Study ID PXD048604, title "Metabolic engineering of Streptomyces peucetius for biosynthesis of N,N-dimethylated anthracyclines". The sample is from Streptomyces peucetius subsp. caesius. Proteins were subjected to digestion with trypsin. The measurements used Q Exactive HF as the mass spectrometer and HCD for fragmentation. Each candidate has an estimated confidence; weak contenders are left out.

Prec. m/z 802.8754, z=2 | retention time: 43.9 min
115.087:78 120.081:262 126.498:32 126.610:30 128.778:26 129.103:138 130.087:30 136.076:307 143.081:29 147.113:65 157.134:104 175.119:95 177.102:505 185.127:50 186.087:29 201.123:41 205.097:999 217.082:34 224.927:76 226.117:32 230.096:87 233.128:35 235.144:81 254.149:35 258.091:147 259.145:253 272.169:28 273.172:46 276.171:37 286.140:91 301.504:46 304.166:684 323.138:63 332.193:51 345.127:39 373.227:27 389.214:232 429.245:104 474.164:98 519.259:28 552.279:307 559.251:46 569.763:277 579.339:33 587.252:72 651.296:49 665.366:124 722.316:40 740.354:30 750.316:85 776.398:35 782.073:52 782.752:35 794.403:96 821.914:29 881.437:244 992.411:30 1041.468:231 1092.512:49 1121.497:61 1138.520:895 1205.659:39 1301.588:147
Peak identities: 147.113 y1 +K, 332.193 y3 +GQ, 389.214 y4 +G, 552.279 y5 +Y, 665.366 y6 +I, 794.403 y7 +E, 881.437 y8 +S, 1041.468 y9 +C(cam), 1138.520 y10 +P, 569.763 y10^2+, 1301.588 y11 +Y, 651.296 y11^2+, 205.097 b2 +GF, 304.166 b3 +V, 129.103 y1-H2O, 130.087 y1-NH3, 776.398 y7-H2O, 1121.497 y10-NH3, 177.102 a2, 276.171 a3, 186.087 internal-GQ, 217.082 internal-SE, 230.096 internal-PC(cam)-CO, 258.091 internal-PC(cam), 474.164 internal-PC(cam)SE, 587.252 internal-PC(cam)SEI, 750.316 internal-PC(cam)SEIY, 120.081 imm F, 136.076 imm Y
Candidate: GFVYPC(cam)SEIYGGQK
Estimated confidence: 0.99
Lower-ranked matches: n/a
PTMs: carbamidomethylation on C6
Elemental formula: C73H105N17O22S
Error: +1.3 ppm
Measured neutral mass: 1603.736 Da